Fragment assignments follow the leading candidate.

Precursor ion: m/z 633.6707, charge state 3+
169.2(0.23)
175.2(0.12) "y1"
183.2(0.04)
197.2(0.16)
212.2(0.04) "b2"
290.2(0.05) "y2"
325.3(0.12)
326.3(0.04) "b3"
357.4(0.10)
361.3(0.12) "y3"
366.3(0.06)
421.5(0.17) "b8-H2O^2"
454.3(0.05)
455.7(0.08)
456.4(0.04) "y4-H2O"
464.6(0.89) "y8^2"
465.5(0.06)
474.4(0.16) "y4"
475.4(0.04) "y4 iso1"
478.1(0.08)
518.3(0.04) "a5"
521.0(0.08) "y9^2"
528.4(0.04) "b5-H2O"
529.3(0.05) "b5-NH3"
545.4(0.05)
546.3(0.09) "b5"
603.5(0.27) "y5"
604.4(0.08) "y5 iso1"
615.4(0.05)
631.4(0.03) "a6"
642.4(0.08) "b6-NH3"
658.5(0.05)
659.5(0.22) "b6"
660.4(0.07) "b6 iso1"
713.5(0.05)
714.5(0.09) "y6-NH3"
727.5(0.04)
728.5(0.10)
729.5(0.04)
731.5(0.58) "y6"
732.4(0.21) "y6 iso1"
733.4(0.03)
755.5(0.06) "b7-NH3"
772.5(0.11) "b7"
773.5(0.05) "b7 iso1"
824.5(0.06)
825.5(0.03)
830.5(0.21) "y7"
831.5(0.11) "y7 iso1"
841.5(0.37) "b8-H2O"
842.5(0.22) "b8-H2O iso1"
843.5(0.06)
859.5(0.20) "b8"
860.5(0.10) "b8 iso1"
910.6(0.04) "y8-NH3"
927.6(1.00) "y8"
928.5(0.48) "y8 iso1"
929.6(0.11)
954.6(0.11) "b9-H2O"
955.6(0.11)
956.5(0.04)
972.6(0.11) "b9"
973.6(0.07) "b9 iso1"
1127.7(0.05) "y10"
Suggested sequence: NPNGYLLSLPVQELADR
Assignment confidence: confident
PTMs: none | Share of listed intensity explained: 79% | Cleavages seen: 14 of 16 | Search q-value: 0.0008 | Neutral mass: 1897.990 Da | Order not shown by the fragments: N1-P2, G4-Y5

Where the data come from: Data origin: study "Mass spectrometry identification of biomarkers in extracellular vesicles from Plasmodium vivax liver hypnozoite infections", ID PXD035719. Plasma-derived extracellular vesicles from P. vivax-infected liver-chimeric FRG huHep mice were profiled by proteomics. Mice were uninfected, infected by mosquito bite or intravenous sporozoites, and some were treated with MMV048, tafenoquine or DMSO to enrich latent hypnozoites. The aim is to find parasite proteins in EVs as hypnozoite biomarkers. Sample details: material: plasma extracellular vesicles. Proteolysis: trypsin. Acquisition: HCD on Orbitrap Fusion Lumos. Fragment masses are of low resolution, good to about 0.5 m/z.